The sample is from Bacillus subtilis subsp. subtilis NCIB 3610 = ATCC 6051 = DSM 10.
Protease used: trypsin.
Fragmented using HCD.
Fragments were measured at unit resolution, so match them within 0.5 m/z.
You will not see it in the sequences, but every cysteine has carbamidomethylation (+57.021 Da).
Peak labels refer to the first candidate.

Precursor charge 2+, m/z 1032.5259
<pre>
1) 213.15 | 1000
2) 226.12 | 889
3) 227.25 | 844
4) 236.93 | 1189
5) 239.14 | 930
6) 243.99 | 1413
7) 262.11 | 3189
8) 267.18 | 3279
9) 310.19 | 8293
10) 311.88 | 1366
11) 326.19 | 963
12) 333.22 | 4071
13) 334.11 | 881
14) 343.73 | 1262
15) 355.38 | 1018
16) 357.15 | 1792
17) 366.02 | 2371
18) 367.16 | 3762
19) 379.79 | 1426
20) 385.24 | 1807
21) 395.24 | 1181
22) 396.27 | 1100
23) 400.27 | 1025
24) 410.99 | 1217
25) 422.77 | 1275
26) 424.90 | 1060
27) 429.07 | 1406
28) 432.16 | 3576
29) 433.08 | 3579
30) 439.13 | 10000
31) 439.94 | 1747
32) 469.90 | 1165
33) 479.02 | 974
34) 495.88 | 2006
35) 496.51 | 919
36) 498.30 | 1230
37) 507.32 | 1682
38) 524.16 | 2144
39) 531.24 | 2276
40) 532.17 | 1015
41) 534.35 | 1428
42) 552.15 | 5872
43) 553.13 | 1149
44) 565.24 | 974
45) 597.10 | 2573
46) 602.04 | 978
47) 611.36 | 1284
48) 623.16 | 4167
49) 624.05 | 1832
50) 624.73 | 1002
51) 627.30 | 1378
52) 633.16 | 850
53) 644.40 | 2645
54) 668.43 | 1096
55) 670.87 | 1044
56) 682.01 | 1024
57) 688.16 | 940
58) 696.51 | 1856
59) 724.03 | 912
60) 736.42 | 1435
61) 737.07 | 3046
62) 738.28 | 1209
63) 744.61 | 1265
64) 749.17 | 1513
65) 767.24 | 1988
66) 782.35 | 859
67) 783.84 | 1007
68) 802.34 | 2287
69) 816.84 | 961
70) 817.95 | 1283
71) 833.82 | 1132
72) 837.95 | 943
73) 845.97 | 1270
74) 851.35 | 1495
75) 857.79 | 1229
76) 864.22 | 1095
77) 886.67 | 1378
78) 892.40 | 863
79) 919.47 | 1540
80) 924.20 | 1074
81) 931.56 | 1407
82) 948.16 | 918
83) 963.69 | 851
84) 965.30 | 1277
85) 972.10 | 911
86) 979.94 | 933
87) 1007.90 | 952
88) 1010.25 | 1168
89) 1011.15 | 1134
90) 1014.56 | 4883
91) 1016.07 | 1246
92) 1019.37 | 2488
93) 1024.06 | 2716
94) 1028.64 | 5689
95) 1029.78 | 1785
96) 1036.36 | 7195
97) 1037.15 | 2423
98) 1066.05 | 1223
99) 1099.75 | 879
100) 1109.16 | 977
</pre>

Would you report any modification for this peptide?
No modifications to list.

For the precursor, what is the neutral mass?
The expression (m/z − 1.00728) × 2 evaluates to 2063.037 Da.

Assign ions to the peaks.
[(262.11, "y2 +DK"), (333.22, "y3 +A"), (432.16, "y4 +V"), (531.24, "y5 +V"), (644.40, "y6 +L"), (802.34, "y8 +GT"), (931.56, "y9 +E"), (1028.64, "y10 +P"), (310.19, "b3 +TAH"), (439.13, "b4 +E"), (552.15, "b5 +L"), (623.16, "b6 +A"), (737.07, "b7 +N"), (851.35, "b8 +N"), (965.30, "b9 +N"), (1036.36, "b10 +A"), (1019.37, "b10-NH3"), (524.16, "a5"), (439.94, "b4 iso1"), (532.17, "y5 iso1"), (553.13, "b5 iso1"), (624.05, "b6 iso1"), (1029.78, "y10 iso1")]

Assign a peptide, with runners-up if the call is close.
TAHELANNNAPEGTLVVADK (prob. 99%)

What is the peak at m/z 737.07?
Ion b7 is the peak at m/z 737.07: the first 7 residues (TAHELAN), charge 1+.

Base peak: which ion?
For m/z 439.13, the assignment is b4: the first 4 residues (TAHE), charge 1+.

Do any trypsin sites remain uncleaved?
None were missed.